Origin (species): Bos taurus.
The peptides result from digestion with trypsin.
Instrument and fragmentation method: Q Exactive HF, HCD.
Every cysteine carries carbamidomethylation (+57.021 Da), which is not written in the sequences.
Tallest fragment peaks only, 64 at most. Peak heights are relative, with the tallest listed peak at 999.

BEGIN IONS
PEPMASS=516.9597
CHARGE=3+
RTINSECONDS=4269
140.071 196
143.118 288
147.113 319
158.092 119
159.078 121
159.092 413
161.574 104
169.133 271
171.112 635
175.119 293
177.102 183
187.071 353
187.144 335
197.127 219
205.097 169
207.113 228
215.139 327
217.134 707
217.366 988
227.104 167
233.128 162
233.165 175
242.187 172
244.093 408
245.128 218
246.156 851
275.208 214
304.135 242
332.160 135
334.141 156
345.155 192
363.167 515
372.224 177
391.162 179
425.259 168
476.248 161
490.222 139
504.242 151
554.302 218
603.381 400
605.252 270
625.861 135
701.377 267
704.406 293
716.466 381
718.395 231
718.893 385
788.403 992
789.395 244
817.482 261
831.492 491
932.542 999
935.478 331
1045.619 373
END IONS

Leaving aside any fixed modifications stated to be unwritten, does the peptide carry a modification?
No modification to report.

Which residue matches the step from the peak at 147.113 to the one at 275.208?
Gap of 128.095 observed, consistent with residue mass 128.095 for lysine (K).

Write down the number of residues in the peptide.
The peptide is 14 residues long.

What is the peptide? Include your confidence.
IGEGFLTDLSQLKK 0.99

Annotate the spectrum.
932.542: y8
171.112: b2
831.492: y7
244.093: internal GEG
603.381: y5
718.893: y13^2+ isotope
716.466: y6
1045.619: y9
147.113: y1
143.118: a2
718.395: y13^2+
275.208: y2
391.162: internal GEGF
476.248: a5
334.141: internal EGF
504.242: b5